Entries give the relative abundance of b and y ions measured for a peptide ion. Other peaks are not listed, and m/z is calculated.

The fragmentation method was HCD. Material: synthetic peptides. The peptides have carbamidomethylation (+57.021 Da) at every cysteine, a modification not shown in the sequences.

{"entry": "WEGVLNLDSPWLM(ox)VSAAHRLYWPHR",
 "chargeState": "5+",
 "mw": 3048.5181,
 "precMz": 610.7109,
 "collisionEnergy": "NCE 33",
 "peak_mz": [175.119,199.108,205.119,316.129,373.151,409.231,472.219,514.283,547.281,582.812,585.303,595.310,618.331,647.002,653.849,679.353,697.365,699.346,708.363,746.900,758.373,812.430,820.417,876.959,969.999],
 "int": [33,9,23,26,27,15,35,15,11,28,30,12,17,19,38,100,98,42,14,59,15,17,79,61,28],
 "ion": ["y1","y4+++","y3++","b2","b3","y3","b4","y7++","y13+++","y8++","b5","y4","y9++","y15+++","y10++","y16+++","y11++","b6","y17+++","y12++","y5","b7","y13++","y14++","y15++"]}

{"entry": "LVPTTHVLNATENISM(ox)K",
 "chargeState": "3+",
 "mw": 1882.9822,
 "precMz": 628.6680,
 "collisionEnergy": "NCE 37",
 "peak_mz": [147.113,213.160,294.148,381.180,494.264,608.307,649.367,737.350,737.372,838.398,1023.478,1136.562,1235.630],
 "int": [32,68,37,100,28,45,50,39,39,32,28,42,13],
 "ion": ["y1","b2","y2","y3","y4","y5","b6","y6","y13++","y7","y9","y10","y11"]}

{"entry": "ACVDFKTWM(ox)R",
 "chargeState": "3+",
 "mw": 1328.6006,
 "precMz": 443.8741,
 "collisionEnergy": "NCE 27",
 "peak_mz": [175.119,232.075,305.144,322.154,331.143,369.192,442.726,446.170,500.239,508.234,549.774,593.239,609.281,629.789,737.376,884.445,999.472],
 "int": [4,42,2,3,3,12,62,4,52,11,100,1,36,43,9,5,4],
 "ion": ["y1","b2","y4++","y2","b3","y5++","y6++","b4","y7++","y3","y8++","b5","y4","y9++","y5","y6","y7"]}